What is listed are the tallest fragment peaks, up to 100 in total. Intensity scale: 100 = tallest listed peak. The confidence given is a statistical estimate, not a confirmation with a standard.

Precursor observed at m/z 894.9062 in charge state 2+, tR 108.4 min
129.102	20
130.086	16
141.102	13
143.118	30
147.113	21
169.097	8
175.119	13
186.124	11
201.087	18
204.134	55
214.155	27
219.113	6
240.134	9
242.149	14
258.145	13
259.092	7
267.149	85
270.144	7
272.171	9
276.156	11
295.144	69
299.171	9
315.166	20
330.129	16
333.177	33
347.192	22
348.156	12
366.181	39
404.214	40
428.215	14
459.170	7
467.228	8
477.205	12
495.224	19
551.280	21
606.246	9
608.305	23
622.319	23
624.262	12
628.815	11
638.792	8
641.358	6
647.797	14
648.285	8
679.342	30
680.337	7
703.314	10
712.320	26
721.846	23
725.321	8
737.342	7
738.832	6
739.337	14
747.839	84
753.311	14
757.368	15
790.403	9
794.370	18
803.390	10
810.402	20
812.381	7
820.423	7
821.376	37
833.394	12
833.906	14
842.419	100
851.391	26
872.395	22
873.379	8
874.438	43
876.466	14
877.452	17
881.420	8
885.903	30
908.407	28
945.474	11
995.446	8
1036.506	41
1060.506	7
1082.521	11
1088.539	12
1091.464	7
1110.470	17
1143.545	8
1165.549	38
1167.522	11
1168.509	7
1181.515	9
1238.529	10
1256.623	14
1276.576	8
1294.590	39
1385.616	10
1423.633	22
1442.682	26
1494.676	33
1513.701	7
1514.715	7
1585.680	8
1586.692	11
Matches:
1) FFAEEEKNDAGFAE[+57.0215]K	tentative
2) FFAEEEKNDAGFAEK[+57.0215]	speculative
What each peak is, taking the likeliest candidate:
mz,ion
147.113,y1
333.177,y2
404.214,y3
551.280,y4
608.305,y5
679.342,y6
794.370,y7
908.407,y8
1036.506,y9
1165.549,y10
1294.590,y11
647.797,y11++
1423.633,y12
712.320,y12++
1494.676,y13
747.839,y13++
821.376,y14++
295.144,b2
366.181,b3
495.224,b4
624.262,b5
753.311,b6
995.446,b8
1110.470,b9
1181.515,b10
1238.529,b11
129.102,y1-H2O
130.086,y1-NH3
315.166,y2-H2O
1276.576,y11-H2O
638.792,y11-H2O++
703.314,y12-H2O++
738.832,y13-H2O++
267.149,a2
467.228,a4
885.903,prec-H2O++
201.087,internal AE
219.113,internal FA
240.134,internal EK-H2O
258.145,internal EK
259.092,internal EE
330.129,internal AEE
348.156,internal FAE
459.170,internal AEEE

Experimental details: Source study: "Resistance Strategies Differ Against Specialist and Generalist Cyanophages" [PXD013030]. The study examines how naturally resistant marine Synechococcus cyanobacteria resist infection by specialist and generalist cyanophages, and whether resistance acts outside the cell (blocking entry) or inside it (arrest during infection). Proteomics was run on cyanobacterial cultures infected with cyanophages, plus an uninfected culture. Experimental condition: organism: Synechococcus; treatment: cyanophage infection. Digestion of the proteins employed trypsin. Setup: Q Exactive, HCD.